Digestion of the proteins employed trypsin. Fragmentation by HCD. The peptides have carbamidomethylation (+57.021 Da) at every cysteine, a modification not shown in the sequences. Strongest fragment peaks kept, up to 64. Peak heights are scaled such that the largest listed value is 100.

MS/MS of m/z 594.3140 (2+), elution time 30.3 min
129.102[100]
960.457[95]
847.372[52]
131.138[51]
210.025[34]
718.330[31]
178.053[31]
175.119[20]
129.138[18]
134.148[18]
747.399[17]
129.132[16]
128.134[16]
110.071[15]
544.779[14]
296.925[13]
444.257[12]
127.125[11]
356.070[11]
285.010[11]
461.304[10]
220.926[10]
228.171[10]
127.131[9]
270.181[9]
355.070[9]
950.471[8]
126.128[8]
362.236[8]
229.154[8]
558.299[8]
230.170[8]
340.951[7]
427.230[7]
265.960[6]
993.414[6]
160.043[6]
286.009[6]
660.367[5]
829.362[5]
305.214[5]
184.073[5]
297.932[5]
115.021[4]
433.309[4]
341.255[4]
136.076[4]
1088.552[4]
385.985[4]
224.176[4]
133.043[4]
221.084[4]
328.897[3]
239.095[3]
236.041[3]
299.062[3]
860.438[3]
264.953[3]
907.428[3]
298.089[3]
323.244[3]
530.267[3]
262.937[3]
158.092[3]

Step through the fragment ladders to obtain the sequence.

Precursor (2+) at m/z 594.3140: neutral mass 1186.613 Da.

Reading the y ions from the C-terminus, with water plus a proton (19.018) as the start:
y1 175.119: +156.101 = R
y ion 444.257: +269.138 = an unassigned stretch
y ion 558.299: +114.042 = N
y ion 718.330: +160.031 = C(+57.02)
y ion 847.372: +129.042 = E
y ion 960.457: +113.085 = L/I
y ion 1088.552: +128.095 = K
Last y ion to MH+: 99.07 = V

b ladder as read from the N-terminus, with a proton (1.007) as the base:
b2 228.171: +227.164 = a gap, perhaps K + V
b3 341.255: +113.084 = L/I

From these steps alone: VKLECN{269.138}R. L stands for leucine or isoleucine, which have the same mass.

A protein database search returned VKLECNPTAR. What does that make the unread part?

269.138 Da is PTA, whose residues add up to 269.138.
Total: 1186.613 Da calculated, 1186.613 Da from the precursor.

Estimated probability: 0.99
Peak assignments: 133.043 = immonium C(cam); 158.092 = y1-NH3; 175.119 = y1; 228.171 = b2; 323.244 = b3-H2O; 341.255 = b3; 427.230 = y4-NH3; 444.257 = y4; 544.779 = y9 2+; 558.299 = y5; 718.330 = y6; 829.362 = y7-H2O; 847.372 = y7; 960.457 = y8; 1088.552 = y9